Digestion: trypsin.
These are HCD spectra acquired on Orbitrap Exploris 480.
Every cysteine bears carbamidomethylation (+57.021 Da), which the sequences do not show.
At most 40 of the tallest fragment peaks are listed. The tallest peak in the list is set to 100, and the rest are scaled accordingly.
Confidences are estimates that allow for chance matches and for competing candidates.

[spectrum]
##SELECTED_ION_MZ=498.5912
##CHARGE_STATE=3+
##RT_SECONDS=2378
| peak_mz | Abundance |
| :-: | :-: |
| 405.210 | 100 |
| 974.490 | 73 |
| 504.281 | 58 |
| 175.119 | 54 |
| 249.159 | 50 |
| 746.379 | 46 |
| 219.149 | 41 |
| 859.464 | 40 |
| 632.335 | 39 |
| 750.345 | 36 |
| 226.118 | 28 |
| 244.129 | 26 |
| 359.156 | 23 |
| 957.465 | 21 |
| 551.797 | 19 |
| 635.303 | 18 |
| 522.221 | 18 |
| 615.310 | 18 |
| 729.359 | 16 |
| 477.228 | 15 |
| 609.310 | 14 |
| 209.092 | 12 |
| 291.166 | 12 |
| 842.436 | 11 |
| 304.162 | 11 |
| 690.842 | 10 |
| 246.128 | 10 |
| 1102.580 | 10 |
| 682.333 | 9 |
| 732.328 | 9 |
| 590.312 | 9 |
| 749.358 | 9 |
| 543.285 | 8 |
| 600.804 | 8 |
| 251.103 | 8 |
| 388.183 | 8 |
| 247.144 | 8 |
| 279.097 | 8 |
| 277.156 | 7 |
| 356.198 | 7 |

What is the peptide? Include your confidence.
IYDKDLNQVTER [0.99]

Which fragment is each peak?
y1 = 175.119; y2 = 304.162; y3 = 405.210; y4 = 504.281; y5 = 632.335; y6 = 746.379; y7 = 859.464; y8 = 974.490; y9 = 1102.580; y9²⁺ = 551.797; y10²⁺ = 609.310; y11²⁺ = 690.842; b2 = 277.156; b5 = 635.303; y3-NH3 = 388.183; y4-NH3²⁺ = 244.129; y5-NH3 = 615.310; y6-NH3 = 729.359; y7-NH3 = 842.436; y8-NH3 = 957.465; y9-NH3²⁺ = 543.285; y11-NH3²⁺ = 682.333; a2 = 249.159; int(YD-CO) = 251.103; int(YD) = 279.097; int(DKD) = 359.156; int(YDKD) = 522.221

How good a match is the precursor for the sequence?
We calculate m/z 498.5913, so the error is -0.3 ppm.